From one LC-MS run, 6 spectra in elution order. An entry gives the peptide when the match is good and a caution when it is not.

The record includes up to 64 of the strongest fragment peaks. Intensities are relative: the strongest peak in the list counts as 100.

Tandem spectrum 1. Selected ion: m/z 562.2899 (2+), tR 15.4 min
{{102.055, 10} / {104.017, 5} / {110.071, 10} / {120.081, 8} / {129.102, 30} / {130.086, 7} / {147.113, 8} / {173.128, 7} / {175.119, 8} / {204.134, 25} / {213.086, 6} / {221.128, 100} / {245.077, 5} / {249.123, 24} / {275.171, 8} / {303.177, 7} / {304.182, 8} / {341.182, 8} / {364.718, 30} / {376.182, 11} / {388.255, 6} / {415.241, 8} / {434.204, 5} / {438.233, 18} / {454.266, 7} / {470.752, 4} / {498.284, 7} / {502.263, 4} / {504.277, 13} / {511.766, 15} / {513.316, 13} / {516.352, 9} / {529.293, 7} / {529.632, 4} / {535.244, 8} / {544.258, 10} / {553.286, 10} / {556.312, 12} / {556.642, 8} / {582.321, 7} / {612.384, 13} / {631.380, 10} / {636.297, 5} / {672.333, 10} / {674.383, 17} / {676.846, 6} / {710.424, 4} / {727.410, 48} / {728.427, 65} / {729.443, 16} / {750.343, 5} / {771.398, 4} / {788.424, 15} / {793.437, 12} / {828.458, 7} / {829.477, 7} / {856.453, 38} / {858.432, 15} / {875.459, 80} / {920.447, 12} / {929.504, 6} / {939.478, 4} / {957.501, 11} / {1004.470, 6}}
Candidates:
* TFSNGLKGDGK (0.99)
Monoisotopic mass: 1122.5669 Da | Precursor error: -1.5 ppm | Source protein: Outer membrane autotransporter barrel domain protein (Amuc_1283, B2URM3) | Residues the ladder does not order: G5-L6, G8-D9
Marked peaks:
120.081  imm F
129.102  y1-H2O
130.086  y1-NH3
147.113  y1
204.134  y2
221.128  a2
249.123  b2
376.182  y4
438.233  y9 2+
504.277  y5
511.766  y10 2+
553.286  p-H2O 2+
674.383  y7
771.398  y8-NH3
788.424  y8
858.432  y9-NH3
875.459  y9
920.447  b9

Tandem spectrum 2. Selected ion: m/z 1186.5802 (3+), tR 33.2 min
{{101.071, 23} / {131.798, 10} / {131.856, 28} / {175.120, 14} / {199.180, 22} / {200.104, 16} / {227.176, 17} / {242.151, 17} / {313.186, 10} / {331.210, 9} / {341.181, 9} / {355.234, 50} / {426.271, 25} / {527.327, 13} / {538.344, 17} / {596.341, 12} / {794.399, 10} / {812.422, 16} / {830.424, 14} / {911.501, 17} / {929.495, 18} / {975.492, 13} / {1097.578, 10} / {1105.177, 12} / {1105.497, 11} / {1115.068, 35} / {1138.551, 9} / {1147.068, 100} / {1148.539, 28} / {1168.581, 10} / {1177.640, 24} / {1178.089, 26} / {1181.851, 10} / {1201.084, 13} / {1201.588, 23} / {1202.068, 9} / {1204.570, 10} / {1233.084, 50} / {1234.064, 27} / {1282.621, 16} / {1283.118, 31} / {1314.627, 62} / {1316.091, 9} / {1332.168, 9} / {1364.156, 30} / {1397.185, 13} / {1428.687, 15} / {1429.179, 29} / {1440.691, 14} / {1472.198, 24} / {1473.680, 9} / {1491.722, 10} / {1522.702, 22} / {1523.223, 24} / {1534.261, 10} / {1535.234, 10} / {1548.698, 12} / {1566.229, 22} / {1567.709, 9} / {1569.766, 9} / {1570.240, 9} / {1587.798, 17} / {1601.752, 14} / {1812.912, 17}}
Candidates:
* ILQASTSEVYGDPM(+15.99)VHPQPETYWGNVNPVGVR at M+1 (0.98)
Monoisotopic mass: 3555.7093 Da | Source protein: UDP-glucuronate decarboxylase (Amuc_1726, B2UMI8) | Residues the ladder does not order: P13-V15, P17-Q18, P19-Y22, G24-N27, P28-V29, G30-V31
Marked peaks:
101.071  imm Q
175.120  y1
199.180  a2
200.104  internal QA
227.176  b2
242.151  internal LQ
313.186  internal LQA
331.210  y3
355.234  b3
426.271  b4
527.327  y5
596.341  b6-H2O
794.399  y14 2+
812.422  b8-H2O
830.424  b8
911.501  y9
929.495  b9
975.492  y17 2+
1097.578  y10
1115.068  y20-CH4SO 2+
1138.551  y20-NH3 2+
1147.068  y20 2+
1201.084  y22-CH4SO 2+
1201.588  y22-CH4SO 2+ 13C
1204.570  y21 2+
1233.084  y22 2+
1282.621  y23-CH4SO 2+
1283.118  y23-CH4SO 2+ 13C
1314.627  y23 2+
1364.156  y24 2+
1428.687  y25 2+
1429.179  y25 2+ 13C
1472.198  y26 2+
1522.702  y27 2+
1566.229  y28 2+
1569.766  y14-H2O
1587.798  y14
1601.752  y29 2+
1812.912  y16

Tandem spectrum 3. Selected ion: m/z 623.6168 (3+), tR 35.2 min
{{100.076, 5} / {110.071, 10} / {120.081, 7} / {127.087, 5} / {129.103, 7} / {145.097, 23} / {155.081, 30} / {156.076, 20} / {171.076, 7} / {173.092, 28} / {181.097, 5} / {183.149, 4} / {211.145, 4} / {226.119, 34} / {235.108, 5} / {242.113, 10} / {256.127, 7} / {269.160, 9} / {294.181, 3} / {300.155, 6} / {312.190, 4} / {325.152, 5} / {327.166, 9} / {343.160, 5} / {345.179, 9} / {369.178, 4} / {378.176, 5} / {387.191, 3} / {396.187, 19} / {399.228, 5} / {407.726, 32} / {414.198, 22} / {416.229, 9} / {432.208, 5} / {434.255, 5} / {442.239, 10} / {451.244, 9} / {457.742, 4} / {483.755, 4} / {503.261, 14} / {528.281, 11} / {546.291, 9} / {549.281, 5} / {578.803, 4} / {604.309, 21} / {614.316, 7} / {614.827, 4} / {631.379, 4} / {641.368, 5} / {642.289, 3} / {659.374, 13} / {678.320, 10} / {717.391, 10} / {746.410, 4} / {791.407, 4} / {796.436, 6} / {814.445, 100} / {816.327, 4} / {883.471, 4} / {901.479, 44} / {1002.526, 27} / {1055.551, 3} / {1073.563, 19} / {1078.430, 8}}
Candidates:
* DFEHLC(+71.04)FDIEDMRK (0.40)
Marked peaks:
110.071  imm H
120.081  imm F
129.103  y1-H2O
235.108  a2
434.255  y3
549.281  y4
642.289  b5
678.320  y5
791.407  y6
816.327  b6
1078.430  b8

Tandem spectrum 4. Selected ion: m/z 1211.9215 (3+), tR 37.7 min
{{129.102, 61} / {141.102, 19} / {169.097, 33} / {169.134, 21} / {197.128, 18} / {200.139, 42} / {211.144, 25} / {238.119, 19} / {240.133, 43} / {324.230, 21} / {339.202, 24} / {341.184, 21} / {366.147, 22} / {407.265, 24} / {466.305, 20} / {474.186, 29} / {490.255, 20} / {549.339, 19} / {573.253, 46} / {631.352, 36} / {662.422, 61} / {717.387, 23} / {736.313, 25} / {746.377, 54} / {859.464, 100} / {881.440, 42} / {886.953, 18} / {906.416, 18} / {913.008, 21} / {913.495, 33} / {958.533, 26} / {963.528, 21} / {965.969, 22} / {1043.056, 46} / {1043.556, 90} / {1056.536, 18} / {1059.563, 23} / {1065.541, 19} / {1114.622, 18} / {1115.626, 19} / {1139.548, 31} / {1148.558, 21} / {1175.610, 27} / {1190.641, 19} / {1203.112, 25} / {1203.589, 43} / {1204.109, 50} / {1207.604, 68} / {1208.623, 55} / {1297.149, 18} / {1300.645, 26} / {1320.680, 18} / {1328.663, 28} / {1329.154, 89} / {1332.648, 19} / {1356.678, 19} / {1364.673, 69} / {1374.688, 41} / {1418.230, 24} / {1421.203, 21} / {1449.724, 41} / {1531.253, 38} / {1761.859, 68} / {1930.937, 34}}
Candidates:
* ASGEEVYGLAGGEPEM(+15.99)DTPEN(+0.98)IKQAAIAALNNGATK (0.50)
* ASGEEVYGLAGGEPEM(+15.99)DTPENIKQ(+0.98)AAIAALNNGATK (0.35)
Too few site-determining ions to place the modification firmly.
Source protein: Aminotransferase (Amuc_1589, B2ULM2)
Marked peaks (top candidate):
129.102  y1-H2O
474.186  b5
490.255  y5
573.253  b6
717.387  y7
736.313  b7
859.464  y9
906.416  b9
913.008  y18 2+
963.528  y19 2+
1114.622  y12
1115.626  y12 13C
1175.610  y23-CH4SO 2+
1207.604  y23 2+
1297.149  y26-CH4SO 2+
1300.645  y25 2+
1329.154  y26 2+
1364.673  y27 2+
1421.203  y28 2+
1449.724  y29 2+
1531.253  y30 2+

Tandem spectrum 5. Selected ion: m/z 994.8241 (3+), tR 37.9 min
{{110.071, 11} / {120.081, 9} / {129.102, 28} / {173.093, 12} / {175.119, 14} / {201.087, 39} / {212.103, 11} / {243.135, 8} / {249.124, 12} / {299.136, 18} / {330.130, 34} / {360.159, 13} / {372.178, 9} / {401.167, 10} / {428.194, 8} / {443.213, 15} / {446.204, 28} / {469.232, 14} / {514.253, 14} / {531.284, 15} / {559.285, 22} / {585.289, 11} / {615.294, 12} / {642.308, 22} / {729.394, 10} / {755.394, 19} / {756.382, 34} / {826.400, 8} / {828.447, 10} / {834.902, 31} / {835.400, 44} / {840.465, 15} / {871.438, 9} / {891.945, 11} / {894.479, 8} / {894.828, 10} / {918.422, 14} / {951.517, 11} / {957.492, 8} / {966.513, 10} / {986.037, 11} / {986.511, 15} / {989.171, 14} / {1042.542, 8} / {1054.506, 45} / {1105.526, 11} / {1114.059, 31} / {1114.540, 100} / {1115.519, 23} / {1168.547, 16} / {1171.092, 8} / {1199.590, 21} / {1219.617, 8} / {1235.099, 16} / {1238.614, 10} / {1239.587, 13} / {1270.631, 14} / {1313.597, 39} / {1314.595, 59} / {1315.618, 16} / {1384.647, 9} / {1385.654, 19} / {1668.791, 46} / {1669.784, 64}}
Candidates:
* AEELAAGLPNSFIPGQ(+0.98)FANPSNPEAHFR (0.55)
* AEELAAGLPN(+0.98)SFIPGQFANPSNPEAHFR (0.35)
Too few site-determining ions to place the modification firmly.
Source protein: Cysteine synthase (Amuc_2014, B2UP53)
Marked peaks (top candidate):
110.071  imm H
120.081  imm F
173.093  a2
175.119  y1
201.087  b2
212.103  internal PN
243.135  internal EL
299.136  internal PNS
330.130  b3
372.178  internal EEL
443.213  b4
446.204  internal PNSF
514.253  b5
559.285  internal PNSFI
585.289  b6
642.308  b7
755.394  b8
756.382  y6
826.400  y15-H2O 2+
835.400  y15 2+
891.945  y16 2+
1054.506  y9
1105.526  y20-H2O 2+
1114.540  y20 2+
1168.547  y10
1171.092  y21 2+
1199.590  y22 2+
1235.099  y23 2+
1239.587  y11
1270.631  y24 2+
1669.784  y15

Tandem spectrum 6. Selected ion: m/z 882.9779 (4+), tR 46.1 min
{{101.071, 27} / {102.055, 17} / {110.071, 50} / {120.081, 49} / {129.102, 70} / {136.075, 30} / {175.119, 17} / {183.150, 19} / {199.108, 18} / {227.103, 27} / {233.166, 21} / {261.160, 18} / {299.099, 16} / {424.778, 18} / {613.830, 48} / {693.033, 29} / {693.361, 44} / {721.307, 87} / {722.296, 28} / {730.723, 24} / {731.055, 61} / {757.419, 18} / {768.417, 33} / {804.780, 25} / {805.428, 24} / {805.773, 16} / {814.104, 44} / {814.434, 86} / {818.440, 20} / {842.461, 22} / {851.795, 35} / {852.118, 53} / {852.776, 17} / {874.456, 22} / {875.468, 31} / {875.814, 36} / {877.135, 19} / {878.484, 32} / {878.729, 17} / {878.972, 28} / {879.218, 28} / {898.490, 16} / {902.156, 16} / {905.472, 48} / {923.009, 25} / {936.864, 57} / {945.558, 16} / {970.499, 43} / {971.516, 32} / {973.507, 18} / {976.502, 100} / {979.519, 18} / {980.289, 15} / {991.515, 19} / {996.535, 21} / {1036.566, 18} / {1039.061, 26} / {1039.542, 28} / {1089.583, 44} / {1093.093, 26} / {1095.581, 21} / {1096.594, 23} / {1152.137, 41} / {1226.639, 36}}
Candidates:
* C(+71.04)QRFDLRPIPSEIIAEHLLHIASAEGVSLSR (0.35)
Marked peaks:
101.071  imm Q
102.055  imm E
110.071  imm H
120.081  imm F
175.119  y1
613.830  y12 2+
693.033  b17 3+
693.361  b17 3+ 13C
721.307  b5
730.723  b18 3+
731.055  b18 3+ 13C
768.417  b19 3+
814.104  b20 3+
814.434  b20 3+ 13C
818.440  y8
851.795  b21 3+
875.468  b22 3+
878.484  p-H2O 4+
878.729  p-NH3 4+
878.972  p-NH3 4+ 13C
879.218  p-NH3 4+ 13C2
905.472  y9
936.864  y26 3+
970.499  b16 2+
976.502  y10
1089.583  y11
1095.581  b18 2+
1152.137  b19 2+
1226.639  y12

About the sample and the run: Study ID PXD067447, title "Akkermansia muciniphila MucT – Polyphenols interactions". The sample derives from Akkermansia muciniphila ATCC BAA-835. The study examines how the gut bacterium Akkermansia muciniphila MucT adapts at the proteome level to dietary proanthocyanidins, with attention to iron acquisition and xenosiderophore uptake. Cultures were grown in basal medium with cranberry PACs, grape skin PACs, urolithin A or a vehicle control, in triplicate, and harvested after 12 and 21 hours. The sample: strain: MucT (ATCC BAA-835); material: cells; medium: basal medium; treatment: vehicle control; time: 12 h. Enzymatic digestion was performed using trypsin. For these measurements the instrument was Orbitrap Exploris 480 and fragmentation was done by HCD.